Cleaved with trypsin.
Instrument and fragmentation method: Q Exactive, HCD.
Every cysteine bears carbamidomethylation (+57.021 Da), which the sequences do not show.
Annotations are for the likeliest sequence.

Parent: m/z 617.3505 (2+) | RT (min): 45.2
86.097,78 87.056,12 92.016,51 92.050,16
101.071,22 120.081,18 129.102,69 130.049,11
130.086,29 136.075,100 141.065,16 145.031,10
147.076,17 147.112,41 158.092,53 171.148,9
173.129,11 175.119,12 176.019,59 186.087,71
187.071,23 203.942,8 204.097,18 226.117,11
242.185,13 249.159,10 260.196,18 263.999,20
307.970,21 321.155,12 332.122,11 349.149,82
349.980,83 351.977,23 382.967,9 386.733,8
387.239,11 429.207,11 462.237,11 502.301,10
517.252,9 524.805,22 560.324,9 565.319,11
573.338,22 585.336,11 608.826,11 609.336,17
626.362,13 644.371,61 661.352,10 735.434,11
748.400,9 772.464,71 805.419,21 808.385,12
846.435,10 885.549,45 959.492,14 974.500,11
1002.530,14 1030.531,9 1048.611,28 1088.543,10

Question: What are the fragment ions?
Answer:
y1: 147.112
y2: 260.196
y4: 502.301
y5: 573.338
y6: 644.371
y7: 772.464
y7^2: 386.733
y8: 885.549
y9: 1048.611
y9^2: 524.805
y10^2: 560.324
b2: 186.087
b3: 349.149
b4: 462.237
b8: 846.435
b9: 974.500
y1-H2O: 129.102
y1-NH3: 130.086
y2-H2O: 242.185
b3-NH3: 332.122
a1: 87.056
a2: 158.092
a3: 321.155
immonium L/I: 86.097
immonium Q: 101.071
immonium Y: 136.075

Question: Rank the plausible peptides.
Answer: NAYLKAANQLK (confidence 99%)

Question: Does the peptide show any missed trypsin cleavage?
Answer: Cleavage was missed after K5, for a total of 1.

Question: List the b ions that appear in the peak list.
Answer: b2, b3, b4, b8 and b9.

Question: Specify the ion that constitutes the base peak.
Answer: The signal at m/z 136.075 corresponds to immonium Y, namely the immonium ion of tyrosine.

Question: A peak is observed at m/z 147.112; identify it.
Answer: What appears at m/z 147.112 is y1, namely the last residue (K), charge 1+.